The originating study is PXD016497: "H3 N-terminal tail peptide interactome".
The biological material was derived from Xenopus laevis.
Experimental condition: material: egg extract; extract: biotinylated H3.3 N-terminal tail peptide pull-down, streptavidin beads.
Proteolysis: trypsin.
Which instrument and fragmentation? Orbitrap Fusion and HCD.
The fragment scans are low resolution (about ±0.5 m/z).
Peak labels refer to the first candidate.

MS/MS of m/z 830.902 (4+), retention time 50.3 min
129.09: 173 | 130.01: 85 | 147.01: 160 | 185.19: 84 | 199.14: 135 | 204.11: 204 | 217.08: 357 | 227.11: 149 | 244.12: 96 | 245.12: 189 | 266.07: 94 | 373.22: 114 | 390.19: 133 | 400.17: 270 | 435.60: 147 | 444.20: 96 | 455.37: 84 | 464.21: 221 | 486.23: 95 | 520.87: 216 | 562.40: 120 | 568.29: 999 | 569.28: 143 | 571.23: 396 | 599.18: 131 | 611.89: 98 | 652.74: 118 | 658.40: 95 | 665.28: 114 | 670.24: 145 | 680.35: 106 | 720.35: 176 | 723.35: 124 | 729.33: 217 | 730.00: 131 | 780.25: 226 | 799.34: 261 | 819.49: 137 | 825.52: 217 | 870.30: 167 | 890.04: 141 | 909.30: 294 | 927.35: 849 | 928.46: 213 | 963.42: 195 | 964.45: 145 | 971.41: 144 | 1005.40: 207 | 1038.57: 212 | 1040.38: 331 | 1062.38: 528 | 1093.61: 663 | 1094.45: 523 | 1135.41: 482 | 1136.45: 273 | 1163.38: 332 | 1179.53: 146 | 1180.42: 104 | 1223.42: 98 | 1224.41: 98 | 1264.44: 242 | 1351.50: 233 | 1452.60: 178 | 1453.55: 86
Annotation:
y1 +K 147.01
y2 +G 204.11
y4 +SV 390.19
y6 +QF 665.28
y7 +D 780.25
y8 +E 909.30
y8 2+ 455.37
y10 +PE 1135.41
y10 2+ 568.29
y11 +E 1264.44
y21 2+ 1179.53
b2 +ML 245.12
b4 +LQ 486.23
b5 +I 599.18
b8 +HQV 963.42
b17 3+ 652.74
b19 2+ +TE 1093.61
y1-H2O 129.09
b2-H2O 227.11
a2 217.08
a5 571.23
b8 M+1 964.45
y10 M+1 1136.45
Shortlist: {"MLLQIHQVPAEHRESGETEPEEDQFSVGK": "99%"}
Modifications: none
Molecular formula: C142H222N40O50S
Share of listed intensity explained: 43%
Backbone bonds with an ion: 13 of 28